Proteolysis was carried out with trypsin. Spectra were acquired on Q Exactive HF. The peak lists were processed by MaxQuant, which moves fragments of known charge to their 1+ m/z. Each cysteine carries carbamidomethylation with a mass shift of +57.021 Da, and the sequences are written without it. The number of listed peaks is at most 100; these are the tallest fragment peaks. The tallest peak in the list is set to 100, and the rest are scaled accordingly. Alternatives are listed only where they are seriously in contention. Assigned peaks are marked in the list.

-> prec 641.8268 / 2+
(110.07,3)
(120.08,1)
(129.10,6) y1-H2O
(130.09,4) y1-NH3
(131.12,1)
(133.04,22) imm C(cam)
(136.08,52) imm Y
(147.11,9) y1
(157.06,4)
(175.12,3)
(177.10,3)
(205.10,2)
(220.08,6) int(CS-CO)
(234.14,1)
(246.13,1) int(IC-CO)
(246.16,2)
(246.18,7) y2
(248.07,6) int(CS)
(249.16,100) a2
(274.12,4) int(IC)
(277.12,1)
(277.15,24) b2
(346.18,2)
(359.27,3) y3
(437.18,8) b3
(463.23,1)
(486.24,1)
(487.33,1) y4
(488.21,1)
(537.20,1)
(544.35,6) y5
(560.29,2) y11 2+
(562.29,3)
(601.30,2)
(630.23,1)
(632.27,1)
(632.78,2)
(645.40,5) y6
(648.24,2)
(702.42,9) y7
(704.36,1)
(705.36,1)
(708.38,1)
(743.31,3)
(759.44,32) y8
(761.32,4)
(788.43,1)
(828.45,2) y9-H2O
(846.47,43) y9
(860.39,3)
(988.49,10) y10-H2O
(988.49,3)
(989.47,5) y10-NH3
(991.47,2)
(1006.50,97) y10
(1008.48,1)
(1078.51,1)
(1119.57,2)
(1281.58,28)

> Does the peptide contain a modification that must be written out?
Negative.

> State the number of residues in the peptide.
A total of 12 residues.

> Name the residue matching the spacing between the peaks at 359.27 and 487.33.
It works out to 128.06, which fits glutamine (Q) (residue mass 128.06).

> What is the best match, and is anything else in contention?
YICSGGTGQIVK (very strong)

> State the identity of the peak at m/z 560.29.
Identity of m/z 560.29: y11 2+ - the last 11 residues (ICSGGTGQIVK), charge 2+.

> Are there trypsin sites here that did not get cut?
Missed sites: 0.